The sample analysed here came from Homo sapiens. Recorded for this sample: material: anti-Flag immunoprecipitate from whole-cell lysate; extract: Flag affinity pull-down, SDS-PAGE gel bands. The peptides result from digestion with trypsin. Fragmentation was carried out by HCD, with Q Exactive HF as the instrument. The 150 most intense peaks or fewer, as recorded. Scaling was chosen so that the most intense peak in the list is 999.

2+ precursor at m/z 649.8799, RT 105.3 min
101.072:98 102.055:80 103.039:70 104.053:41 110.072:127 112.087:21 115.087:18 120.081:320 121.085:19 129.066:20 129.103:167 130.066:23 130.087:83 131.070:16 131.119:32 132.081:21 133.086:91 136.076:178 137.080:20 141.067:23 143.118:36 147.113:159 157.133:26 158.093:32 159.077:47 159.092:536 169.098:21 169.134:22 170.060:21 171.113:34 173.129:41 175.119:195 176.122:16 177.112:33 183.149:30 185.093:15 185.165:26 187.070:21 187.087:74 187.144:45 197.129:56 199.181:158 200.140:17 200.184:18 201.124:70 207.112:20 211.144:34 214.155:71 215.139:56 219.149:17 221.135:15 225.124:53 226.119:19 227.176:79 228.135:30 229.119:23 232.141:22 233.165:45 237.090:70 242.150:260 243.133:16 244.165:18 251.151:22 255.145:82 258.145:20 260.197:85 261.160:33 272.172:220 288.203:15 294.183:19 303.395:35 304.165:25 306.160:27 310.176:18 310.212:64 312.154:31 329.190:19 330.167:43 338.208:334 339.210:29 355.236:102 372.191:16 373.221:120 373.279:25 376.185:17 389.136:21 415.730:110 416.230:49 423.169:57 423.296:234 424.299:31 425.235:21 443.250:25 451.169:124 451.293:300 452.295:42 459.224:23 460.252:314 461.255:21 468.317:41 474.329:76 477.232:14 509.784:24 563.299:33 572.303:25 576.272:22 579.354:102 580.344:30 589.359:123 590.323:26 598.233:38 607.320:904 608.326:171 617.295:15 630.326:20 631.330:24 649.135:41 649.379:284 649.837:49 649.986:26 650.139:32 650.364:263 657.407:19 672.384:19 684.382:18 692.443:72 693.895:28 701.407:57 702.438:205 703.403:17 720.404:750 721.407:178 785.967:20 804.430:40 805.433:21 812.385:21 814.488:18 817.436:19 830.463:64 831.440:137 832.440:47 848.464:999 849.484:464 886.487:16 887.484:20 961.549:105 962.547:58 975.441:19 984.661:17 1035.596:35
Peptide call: [Glu->pyro-Glu]-ELLIQIFSTPR - 0.75
Observed mass: 1297.745 Da
Explained peaks:
101.072	imm Q
102.055	imm E
112.087	imm R-NH3
120.081	imm F
121.085	imm F M+1
158.093	y1-NH3
175.119	y1
176.122	y1 M+1
197.129	a2
199.181	internal LL-CO
200.184	internal LL-CO M+1
207.112	b2-H2O
214.155	internal IQ-CO
225.124	b2
227.176	internal LL
233.165	internal IF-CO
242.150	internal IQ
255.145	y2-NH3
261.160	internal IF
272.172	y2
304.165	y5++
310.212	a3
338.208	b3
339.210	b3 M+1
355.236	internal LIQ
373.221	y3
415.730	y7-H2O++
416.230	y7-H2O++ M+1
423.296	a4
424.299	a4 M+1
451.293	b4
452.295	b4 M+1
460.252	y4
461.255	y4 M+1
468.317	internal LLIQ
579.354	b5
607.320	y5
608.326	y5 M+1
720.404	y6
721.407	y6 M+1
831.440	y7-NH3
832.440	y7-NH3 M+1
848.464	y7
961.549	y8
962.547	y8 M+1